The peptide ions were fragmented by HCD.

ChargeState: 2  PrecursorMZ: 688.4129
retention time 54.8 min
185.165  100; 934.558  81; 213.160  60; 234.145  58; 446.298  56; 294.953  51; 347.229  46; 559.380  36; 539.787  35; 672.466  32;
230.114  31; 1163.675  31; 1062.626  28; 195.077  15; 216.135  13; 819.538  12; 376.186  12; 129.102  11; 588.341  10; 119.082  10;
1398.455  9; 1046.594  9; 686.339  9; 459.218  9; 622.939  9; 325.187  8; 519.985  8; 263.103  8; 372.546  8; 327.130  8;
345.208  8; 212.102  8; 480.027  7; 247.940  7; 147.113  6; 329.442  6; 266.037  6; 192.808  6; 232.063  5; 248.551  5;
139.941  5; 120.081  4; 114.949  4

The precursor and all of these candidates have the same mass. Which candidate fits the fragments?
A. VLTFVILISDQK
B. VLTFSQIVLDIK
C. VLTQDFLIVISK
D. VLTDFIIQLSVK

C, peptide VLTQDFLIVISK. Totals of matched b and y ions: 4 for A, 4 for B, 11 for C and 5 for D.

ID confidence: 99%
What each peak is: Imm-F = 120.081 | y(1)-H2O = 129.102 | y(1) = 147.113 | a(2) = 185.165 | TQ-H2O internal = 212.102 | b(2) = 213.160 | y(2)-H2O = 216.135 | TQ internal = 230.114 | y(2) = 234.145 | DF internal = 263.103 | y(3) = 347.229 | DFL internal = 376.186 | y(4) = 446.298 | y(5) = 559.380 | y(6) = 672.466 | y(7) = 819.538 | y(8) = 934.558 | y(9) = 1062.626 | y(10) = 1163.675